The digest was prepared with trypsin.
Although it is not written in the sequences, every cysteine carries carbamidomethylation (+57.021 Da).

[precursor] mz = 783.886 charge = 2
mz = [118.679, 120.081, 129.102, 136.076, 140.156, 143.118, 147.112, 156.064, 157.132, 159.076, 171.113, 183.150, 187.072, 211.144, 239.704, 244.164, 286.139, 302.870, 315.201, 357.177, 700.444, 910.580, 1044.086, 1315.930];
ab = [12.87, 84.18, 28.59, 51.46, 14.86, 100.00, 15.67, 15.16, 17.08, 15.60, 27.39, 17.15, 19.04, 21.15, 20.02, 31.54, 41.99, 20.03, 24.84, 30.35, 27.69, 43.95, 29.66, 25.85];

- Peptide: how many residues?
  Number of residues: 13.

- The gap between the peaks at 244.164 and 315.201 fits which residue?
  Gap 71.037: alanine (A), residue mass 71.037.

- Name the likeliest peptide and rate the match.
  GLDAQFFYYFAPK (near certain, 99%)

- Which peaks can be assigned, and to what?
  120.081 -> imm(F), 129.102 -> y1-H2O, 136.076 -> imm(Y), 143.118 -> a2, 147.112 -> y1, 159.076 -> DA-CO internal, 171.113 -> b2, 187.072 -> DA internal, 244.164 -> y2, 286.139 -> b3, 315.201 -> y3, 357.177 -> b4